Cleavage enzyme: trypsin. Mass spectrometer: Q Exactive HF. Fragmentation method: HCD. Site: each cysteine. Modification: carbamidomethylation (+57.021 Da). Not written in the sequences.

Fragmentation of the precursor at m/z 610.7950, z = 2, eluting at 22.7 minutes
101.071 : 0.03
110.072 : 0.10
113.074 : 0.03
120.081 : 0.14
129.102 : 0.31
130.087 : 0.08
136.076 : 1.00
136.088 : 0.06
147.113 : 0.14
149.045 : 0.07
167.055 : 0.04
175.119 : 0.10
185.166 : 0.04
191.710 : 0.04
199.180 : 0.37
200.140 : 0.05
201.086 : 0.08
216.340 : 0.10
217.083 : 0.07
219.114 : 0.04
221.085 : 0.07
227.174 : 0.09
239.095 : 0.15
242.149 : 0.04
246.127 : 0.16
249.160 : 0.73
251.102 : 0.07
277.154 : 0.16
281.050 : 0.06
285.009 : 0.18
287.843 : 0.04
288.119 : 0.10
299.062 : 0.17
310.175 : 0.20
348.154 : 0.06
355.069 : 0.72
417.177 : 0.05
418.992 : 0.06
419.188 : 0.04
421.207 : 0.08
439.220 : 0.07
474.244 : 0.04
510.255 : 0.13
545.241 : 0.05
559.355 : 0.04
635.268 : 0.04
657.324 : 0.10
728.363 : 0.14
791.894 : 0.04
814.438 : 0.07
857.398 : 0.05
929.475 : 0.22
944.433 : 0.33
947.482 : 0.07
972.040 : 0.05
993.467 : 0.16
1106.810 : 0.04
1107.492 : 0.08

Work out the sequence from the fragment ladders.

Neutral precursor mass: 1219.575 Da, from m/z 610.7950 at charge 2+.

y-ion series, C-terminus onward, starting at 19.018 (water plus a proton):
y1 147.113: +128.095 = K
y2 310.175: +163.062 = Y
y3 439.220: +129.045 = E
y4 510.255: +71.035 = A
y5 657.324: +147.069 = F
y6 728.363: +71.039 = A
y7 857.398: +129.035 = E
y8 944.433: +87.035 = S
y9 1107.492: +163.059 = Y
From the end of the y ladder to the whole peptide (MH+): 113.09 = L/I

Result: IYSEAFAEYK, 1219.576 Da (calculated). The masses do not tell L from I, so that choice is not read from the ladders.

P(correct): 99%
Interpreted peaks: [(120.08, "imm F"), (129.10, "y1-H2O"), (130.09, "y1-NH3"), (136.08, "imm Y"), (147.11, "y1"), (201.09, "internal EA"), (217.08, "internal SE"), (219.11, "internal AF"), (249.16, "a2"), (251.10, "internal YS"), (277.15, "b2"), (288.12, "internal SEA"), (310.18, "y2"), (348.15, "internal EAF"), (421.21, "y3-H2O"), (439.22, "y3"), (510.26, "y4"), (545.24, "y9-H2O^2+"), (657.32, "y5"), (728.36, "y6"), (857.40, "y7"), (944.43, "y8"), (1107.49, "y9")]